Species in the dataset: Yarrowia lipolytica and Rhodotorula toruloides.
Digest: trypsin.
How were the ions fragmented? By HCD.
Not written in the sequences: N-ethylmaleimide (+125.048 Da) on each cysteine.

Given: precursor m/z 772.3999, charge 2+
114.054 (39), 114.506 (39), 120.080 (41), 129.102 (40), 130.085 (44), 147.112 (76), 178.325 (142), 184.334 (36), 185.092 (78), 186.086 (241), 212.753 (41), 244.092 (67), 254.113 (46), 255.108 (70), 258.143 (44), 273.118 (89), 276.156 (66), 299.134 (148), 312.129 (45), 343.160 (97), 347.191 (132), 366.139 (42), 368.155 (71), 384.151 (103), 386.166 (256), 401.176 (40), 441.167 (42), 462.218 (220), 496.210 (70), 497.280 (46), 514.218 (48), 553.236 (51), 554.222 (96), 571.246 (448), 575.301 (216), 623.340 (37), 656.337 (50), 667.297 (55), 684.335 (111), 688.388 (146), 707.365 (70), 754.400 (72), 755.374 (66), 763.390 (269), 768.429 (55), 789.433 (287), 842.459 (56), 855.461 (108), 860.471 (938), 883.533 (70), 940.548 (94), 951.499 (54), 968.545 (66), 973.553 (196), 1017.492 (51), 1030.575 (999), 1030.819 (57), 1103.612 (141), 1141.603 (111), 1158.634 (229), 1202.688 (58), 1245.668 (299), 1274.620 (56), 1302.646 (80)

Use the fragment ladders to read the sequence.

With a charge of 2+, the precursor at m/z 772.3999 amounts to 1542.785 Da as a neutral molecule.

y series read C-terminus first; origin at water plus a proton (19.018):
y1 147.112: +128.094 = K
y2 276.156: +129.044 = E
y3 347.191: +71.035 = A
y4 462.218: +115.027 = D
y5 575.301: +113.083 = L/I
y6 688.388: +113.087 = L/I
y7 789.433: +101.045 = T
y8 860.471: +71.038 = A
y9 973.553: +113.082 = L/I
y10 1030.575: +57.022 = G
y11 1158.634: +128.059 = Q
y12 1245.668: +87.034 = S
Step from the final y ion to the whole peptide (MH+): 298.12 = a stretch of undetermined residues

In the b series, reading runs from the N-terminus and begins at a proton (1.007):
b1 114.054: +113.047 = A with the terminal +42.01
b2 185.092: +71.038 = A
b3 299.134: +114.042 = N
b4 386.166: +87.032 = S
b5 514.218: +128.052 = Q
b6 571.246: +57.028 = G
b7 684.335: +113.089 = L/I
b8 755.374: +71.039 = A

Result: (+42.01)-AANSQGIATLLDAEK, 1542.789 Da (calculated). Note that the steps do not separate L from I.

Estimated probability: 0.99
Fragment matches: 114.054 -> b1 | 129.102 -> y1-H2O | 130.085 -> y1-NH3 | 147.112 -> y1 | 185.092 -> b2 | 186.086 -> internal AN | 255.108 -> internal ANS-H2O | 258.143 -> y2-H2O | 273.118 -> internal ANS | 276.156 -> y2 | 299.134 -> b3 | 347.191 -> y3 | 368.155 -> b4-H2O | 386.166 -> b4 | 401.176 -> internal ANSQ | 462.218 -> y4 | 496.210 -> b5-H2O | 514.218 -> b5 | 553.236 -> b6-H2O | 554.222 -> b6-NH3 | 571.246 -> b6 | 575.301 -> y5 | 623.340 -> y12^2+ | 656.337 -> a7 | 667.297 -> b7-NH3 | 684.335 -> b7 | 688.388 -> y6 | 707.365 -> y14-NH3^2+ | 755.374 -> b8 | 763.390 -> parent-H2O^2+ | 789.433 -> y7 | 842.459 -> y8-H2O | 860.471 -> y8 | 951.499 -> b10-H2O | 973.553 -> y9 | 1030.575 -> y10 | 1141.603 -> y11-NH3 | 1158.634 -> y11 | 1245.668 -> y12